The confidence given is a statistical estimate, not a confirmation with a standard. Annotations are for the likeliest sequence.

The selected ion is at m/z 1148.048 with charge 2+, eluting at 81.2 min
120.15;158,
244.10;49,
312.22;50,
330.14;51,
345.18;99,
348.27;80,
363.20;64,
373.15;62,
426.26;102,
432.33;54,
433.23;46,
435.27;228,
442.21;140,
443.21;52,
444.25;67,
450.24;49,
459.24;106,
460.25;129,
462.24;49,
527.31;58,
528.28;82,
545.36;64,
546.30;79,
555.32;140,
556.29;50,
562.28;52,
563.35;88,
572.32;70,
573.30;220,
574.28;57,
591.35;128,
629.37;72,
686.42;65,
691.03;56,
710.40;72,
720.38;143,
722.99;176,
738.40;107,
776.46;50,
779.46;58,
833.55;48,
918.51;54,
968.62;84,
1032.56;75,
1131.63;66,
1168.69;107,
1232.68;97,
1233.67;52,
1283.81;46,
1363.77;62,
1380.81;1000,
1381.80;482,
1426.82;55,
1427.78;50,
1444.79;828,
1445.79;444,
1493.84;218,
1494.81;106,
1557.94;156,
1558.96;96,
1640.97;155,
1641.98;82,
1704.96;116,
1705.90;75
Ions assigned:
435.27	y3 +PYR
572.32	y4 +H
629.37	y5 +G
776.46	y6 +M(ox)
918.51	y8 +AA
1032.56	y9 +N
1131.63	y10 +V
1232.68	y11 +T
1444.79	y13 +PD
722.99	y13^2
1557.94	y14 +L
779.46	y14^2
1704.96	y15 +F
244.10	b3 +EGG
591.35	b6 +FSL
738.40	b7 +F
555.32	y4-NH3
1426.82	y13-H2O
373.15	b4-H2O
460.25	b5-H2O
573.30	b6-H2O
720.38	b7-H2O
833.55	b8-H2O
363.20	a4
450.24	a5
563.35	a6
710.40	a7
120.15	Imm-F
556.29	y4-NH3 iso1
574.28	b6-H2O iso1
1233.67	y11 iso1
1445.79	y13 iso1
1558.96	y14 iso1
Call: EGGFSLFLPDTVNAAM(ox)GHPYR
P(correct): 0.99
Monoisotopic mass: 2294.0790 Da | Intensity explained: 53% | Cleavages seen: 12 of 20 | Protein match: Uncharacterized protein (TGME49_250820, A0A125YIE5)

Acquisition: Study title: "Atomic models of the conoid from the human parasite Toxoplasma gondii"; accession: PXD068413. The sample originates from Toxoplasma gondii. The peptides result from digestion with trypsin. Spectra from Orbitrap Eclipse. Expect fragment mass errors of up to 0.5 m/z.